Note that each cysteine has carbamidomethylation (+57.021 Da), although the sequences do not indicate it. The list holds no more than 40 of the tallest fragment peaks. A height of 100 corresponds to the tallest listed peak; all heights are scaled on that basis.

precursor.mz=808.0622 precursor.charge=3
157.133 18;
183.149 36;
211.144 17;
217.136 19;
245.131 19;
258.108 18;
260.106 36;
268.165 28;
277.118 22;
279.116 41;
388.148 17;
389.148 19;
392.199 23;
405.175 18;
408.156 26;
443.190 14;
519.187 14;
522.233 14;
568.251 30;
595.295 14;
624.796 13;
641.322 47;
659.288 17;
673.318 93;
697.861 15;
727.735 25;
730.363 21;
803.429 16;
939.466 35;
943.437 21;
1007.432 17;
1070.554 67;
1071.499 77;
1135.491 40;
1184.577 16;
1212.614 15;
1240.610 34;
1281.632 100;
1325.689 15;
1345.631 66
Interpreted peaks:
  522.233 y4
  659.288 y5
  1007.432 y8
  1135.491 y10
  568.251 y10²⁺
  624.796 y11²⁺
  1345.631 y12
  673.318 y12²⁺
  595.295 y5-CH4SO
  943.437 y8-CH4SO
  1071.499 y10-CH4SO
  1184.577 y11-CH4SO
  1281.632 y12-CH4SO
  641.322 y12-CH4SO²⁺
  157.133 a2
  268.165 internal PIG
  389.148 internal MQE
  392.199 internal FMI
  405.175 internal QEF
  408.156 internal EFM
Plausible peptides:
#1 LAMQEFMILPIGASNFHEAM[Oxidation]R, strong, 90%
PTMs: oxidation on M20 | Formula: C107H168N28O30S3 | Calculated monoisotopic mass: 2421.1643 Da | Share of listed intensity explained: 58% | Bonds covered: 6 of 20 | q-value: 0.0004 | Neutral mass: 2421.165 Da

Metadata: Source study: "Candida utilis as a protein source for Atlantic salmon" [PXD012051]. The sample under study is from Salmo salar. Recorded for this sample: material: blood plasma. Cleaved with trypsin. Run on Q Exactive.